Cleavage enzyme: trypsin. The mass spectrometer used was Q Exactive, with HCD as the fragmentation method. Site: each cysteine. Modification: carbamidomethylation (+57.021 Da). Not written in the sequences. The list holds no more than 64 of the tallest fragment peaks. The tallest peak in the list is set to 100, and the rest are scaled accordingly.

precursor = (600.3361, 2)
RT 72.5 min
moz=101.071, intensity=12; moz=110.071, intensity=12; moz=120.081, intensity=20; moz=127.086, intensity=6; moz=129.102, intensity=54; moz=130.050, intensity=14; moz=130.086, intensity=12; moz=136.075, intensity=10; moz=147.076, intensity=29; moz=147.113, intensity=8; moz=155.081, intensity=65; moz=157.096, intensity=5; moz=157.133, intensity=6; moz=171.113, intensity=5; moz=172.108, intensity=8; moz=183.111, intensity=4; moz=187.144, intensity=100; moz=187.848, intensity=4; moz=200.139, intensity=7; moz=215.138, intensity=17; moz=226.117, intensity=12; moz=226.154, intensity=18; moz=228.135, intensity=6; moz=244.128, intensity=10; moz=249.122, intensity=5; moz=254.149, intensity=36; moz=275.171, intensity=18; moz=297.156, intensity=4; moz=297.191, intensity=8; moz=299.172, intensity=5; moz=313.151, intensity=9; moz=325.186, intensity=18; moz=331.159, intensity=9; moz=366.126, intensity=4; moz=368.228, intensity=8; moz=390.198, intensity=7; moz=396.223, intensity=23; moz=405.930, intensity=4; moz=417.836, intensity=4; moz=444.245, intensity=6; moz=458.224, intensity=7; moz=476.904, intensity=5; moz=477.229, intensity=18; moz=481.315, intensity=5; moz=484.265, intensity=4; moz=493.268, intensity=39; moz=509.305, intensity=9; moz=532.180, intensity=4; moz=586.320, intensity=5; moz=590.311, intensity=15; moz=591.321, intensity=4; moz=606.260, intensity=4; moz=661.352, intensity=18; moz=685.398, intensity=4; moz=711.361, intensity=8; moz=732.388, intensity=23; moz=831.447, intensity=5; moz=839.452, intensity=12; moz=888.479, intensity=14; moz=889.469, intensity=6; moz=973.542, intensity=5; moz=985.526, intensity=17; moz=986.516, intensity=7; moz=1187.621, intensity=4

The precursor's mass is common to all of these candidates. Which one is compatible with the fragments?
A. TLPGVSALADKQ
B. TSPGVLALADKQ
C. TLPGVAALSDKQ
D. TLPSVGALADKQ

C

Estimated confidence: very strong, 99%
Ion assignments: 147.08 (y1), 275.17 (y2), 390.20 (y3), 477.23 (y4), 590.31 (y5), 661.35 (y6), 732.39 (y7), 831.45 (y8), 888.48 (y9), 985.53 (y10), 493.27 (y10(2+)), 215.14 (b2), 130.05 (y1-17), 484.27 (y10-18(2+)), 187.14 (a2), 591.32 (parent-18(2+)), 127.09 (internal PG-28), 129.10 (internal GV-28), 155.08 (internal PG), 157.10 (internal GV), 171.11 (internal VA), 228.14 (internal GVA), 244.13 (internal DK), 254.15 (internal PGV), 299.17 (internal GVAA), 313.15 (internal SDK-18), 325.19 (internal PGVA), 331.16 (internal SDK), 396.22 (internal PGVAA), 444.25 (internal LSDK), 509.31 (internal PGVAAL), 101.07 (imm. Q)